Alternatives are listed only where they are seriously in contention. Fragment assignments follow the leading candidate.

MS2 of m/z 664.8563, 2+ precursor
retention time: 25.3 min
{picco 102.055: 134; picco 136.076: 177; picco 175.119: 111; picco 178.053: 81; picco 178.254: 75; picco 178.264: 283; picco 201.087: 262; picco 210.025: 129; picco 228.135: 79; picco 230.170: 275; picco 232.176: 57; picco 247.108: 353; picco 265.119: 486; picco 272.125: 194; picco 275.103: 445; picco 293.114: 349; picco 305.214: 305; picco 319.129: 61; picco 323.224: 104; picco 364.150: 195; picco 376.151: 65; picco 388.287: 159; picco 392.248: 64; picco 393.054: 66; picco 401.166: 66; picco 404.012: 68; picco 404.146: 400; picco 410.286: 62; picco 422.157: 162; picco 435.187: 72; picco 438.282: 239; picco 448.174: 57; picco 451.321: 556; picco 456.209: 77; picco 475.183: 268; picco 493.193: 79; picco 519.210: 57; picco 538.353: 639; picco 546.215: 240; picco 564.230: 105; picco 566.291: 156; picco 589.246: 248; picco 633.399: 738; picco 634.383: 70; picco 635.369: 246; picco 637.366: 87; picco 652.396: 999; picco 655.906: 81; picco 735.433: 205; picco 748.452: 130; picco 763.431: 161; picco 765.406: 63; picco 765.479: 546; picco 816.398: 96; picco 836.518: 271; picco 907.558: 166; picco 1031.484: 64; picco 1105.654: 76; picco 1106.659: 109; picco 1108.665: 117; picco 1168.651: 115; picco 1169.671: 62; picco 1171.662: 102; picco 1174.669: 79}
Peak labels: 451.321 y1+; 538.353 y2+; 652.396 y3+; 765.479 y4+; 836.518 y5+; 907.558 y6+; 293.114 b2+; 422.157 b3+; 493.193 b4+; 564.230 b5+; 634.383 y3-H2O+; 635.369 y3-NH3+; 748.452 y4-NH3+; 275.103 b2-H2O+; 404.146 b3-H2O+; 475.183 b4-H2O+; 546.215 b5-H2O+; 102.055 a1+; 265.119 a2+; 201.087 internal EA; 228.135 internal LN; 272.125 internal EAA; 364.150 internal YEA; 435.187 internal YEAA; 136.076 imm. Y; 305.214 tag ion
Sequence: EYEAALNSK(tmtpro)
How sure: very high
Modifications: a TMTpro tag on K9
Calculated monoisotopic mass: 1327.6944 Da
Intensity explained: 60%
Cleavages seen: 7 of 8
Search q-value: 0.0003
Precursor neutral mass: 1327.698 Da
Order not shown by the fragments: E1-Y2

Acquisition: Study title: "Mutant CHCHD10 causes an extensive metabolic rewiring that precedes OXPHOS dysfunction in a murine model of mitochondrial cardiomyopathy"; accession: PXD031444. Material from Mus musculus was analysed. Sample conditions: material: heart. Protease for the digest: trypsin. Mass spectrometer: Orbitrap Fusion Lumos. Fragmentation method: HCD.